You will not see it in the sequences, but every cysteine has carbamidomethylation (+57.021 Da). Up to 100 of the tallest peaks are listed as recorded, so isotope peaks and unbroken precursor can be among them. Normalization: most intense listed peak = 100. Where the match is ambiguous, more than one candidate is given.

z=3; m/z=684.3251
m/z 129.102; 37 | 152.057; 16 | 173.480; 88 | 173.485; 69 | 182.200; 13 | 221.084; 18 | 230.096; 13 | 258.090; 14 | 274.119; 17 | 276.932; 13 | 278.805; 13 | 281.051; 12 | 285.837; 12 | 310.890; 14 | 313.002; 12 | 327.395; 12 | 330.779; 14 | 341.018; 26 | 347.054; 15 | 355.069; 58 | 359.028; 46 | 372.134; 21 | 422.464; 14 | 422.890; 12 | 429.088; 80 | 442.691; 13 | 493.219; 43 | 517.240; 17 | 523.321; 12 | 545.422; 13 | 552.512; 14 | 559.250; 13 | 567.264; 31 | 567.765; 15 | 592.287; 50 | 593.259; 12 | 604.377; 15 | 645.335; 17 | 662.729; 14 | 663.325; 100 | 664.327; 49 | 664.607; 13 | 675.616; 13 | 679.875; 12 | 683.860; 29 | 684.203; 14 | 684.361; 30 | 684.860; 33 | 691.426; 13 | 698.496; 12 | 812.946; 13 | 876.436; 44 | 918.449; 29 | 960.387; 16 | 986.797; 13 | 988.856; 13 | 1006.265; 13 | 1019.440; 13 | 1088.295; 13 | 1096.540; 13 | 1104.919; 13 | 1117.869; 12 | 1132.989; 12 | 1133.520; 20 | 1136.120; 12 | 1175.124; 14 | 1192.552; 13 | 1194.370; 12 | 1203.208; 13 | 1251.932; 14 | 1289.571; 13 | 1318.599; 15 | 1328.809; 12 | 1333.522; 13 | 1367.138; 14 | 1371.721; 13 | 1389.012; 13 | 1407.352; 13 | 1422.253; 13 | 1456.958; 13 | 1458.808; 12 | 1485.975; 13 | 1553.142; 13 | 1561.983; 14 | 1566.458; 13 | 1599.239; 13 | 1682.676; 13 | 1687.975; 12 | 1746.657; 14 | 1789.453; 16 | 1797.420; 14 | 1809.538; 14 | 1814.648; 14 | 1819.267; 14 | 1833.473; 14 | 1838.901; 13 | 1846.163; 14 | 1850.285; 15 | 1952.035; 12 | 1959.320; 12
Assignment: SWKPYAGGAPCNVAVACSR
Certainty: high
Modifications: only the fixed ones
Elemental formula: C88H135N27O26S2
Calculated mass: 2049.9513 Da
Intensity explained: 24%
Backbone bonds with an ion: 8 of 18
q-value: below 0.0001
Source protein: Carbohydrate kinase PfkB domain-containing protein (CHLRE_13g561850v5, A0A2K3CZ34)
Position in protein: 80-98
Observed mass: 2049.953 Da
Order taken from the database: S1-W2, K3-A6, G7-A9, P10-C11, A16-R19
Ion assignments:
b2 274.119
PCN internal 372.134
y4 493.219
PYAGGA internal 517.240
y10(2+) 567.264
y10(2+) 13C 567.765
y5 592.287
y6 663.325
y6 13C 664.327
y8 876.436
b9 918.449
y9-17 1019.440
y10 1133.520
b12 1289.571
y13 1318.599

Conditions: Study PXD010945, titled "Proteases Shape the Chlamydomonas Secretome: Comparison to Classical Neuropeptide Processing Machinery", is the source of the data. The sample is from Chlamydomonas reinhardtii. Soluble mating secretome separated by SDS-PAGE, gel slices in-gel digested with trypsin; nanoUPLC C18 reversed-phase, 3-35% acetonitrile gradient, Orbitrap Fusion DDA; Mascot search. Experimental condition: material: soluble secretome of mating gametes; extract: SDS-PAGE gel slice, tryptic digest. The peptides result from digestion with trypsin. The measurements used Orbitrap Fusion as the mass spectrometer and HCD for fragmentation.